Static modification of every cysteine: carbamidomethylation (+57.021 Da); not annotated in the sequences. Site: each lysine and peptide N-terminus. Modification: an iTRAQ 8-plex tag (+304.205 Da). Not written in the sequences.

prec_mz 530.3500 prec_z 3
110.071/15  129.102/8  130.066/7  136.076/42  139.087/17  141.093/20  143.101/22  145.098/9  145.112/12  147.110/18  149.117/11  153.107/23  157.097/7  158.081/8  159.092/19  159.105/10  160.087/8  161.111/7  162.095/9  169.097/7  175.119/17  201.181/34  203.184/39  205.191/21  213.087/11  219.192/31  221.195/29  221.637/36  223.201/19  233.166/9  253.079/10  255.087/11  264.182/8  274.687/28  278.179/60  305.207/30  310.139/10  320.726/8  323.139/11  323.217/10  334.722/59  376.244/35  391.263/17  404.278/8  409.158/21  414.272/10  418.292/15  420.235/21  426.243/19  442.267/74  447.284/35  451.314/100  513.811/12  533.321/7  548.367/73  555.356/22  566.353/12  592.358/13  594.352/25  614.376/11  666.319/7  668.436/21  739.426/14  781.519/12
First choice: HLIILPFK
Confidence in the match: moderate, 65%
Other possibilities: HLIILFPK, very low, 15%
Two adjacent residues could be the other way round.
Fragment matches, assuming the first: immonium H 110.071; b1^2+ 221.637; b2^2+ 278.179; b3^2+ 334.722; b4^2+ 391.263; a1 414.272; b1 442.267; y1 451.314; b2 555.356; b3 668.436; b4 781.519

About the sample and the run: Taxonomy: Sus scrofa domesticus. Recorded for this sample: run type: fraction series; strain: Duroc x Landrace x Large White crossbred; material: longissimus dorsi skeletal muscle; multiplexed diets: control (1.31% lysine), lysine deficiency (0.83% lysine), lysine rescue, pooled reference; fraction: 14. Cleaved with trypsin. The instrument was Orbitrap Fusion, and the fragmentation method was HCD.